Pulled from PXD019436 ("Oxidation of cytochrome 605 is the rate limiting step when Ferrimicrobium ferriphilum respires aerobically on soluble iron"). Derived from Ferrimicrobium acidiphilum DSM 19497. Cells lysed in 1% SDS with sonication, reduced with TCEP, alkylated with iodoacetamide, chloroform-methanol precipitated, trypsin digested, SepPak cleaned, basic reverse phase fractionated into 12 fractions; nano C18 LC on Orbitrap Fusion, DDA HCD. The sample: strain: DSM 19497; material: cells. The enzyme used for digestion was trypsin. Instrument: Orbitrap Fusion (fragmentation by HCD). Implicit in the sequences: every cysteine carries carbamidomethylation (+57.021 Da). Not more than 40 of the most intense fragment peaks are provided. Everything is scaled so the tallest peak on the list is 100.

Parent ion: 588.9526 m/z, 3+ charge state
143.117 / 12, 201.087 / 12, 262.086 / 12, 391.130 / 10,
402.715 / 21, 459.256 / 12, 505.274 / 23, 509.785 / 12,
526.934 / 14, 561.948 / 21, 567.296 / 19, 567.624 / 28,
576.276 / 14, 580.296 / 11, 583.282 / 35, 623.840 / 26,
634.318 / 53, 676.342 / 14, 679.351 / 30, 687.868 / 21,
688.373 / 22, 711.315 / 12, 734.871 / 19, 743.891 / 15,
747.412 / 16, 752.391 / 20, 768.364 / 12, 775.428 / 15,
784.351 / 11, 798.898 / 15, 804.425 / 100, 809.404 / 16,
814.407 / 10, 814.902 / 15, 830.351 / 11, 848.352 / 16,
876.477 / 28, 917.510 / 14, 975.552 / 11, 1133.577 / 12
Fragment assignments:
y7 804.43
y5 634.32
parent-NH3+++ 583.28
y12-NH3++ 679.35
parent-CH4SO+++ 567.62
y11++ 623.84
y4 505.27
y12++ 13C 688.37
y12++ 687.87
y7++ 402.72
y13++ 752.39
y10++ 567.30
y14++ 809.40
y6 747.41
b7 848.35
y8 917.51
b2 262.09
y8++ 459.26
y10 1133.58
y9++ 509.79
b7-CH4SO 784.35
b3 391.13
Candidate: M[+15.9949]NQ[+0.9840]QLDTLGIEDSKR [very strong]
Modifications: oxidation on M1 and deamidation on Q3; Molecular formula: C71H121N21O29S; Precursor error: -0.0 ppm; Matched intensity: 67%; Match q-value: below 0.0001; Observed mass: 1763.836 Da; Order not shown by the fragments: D12-R15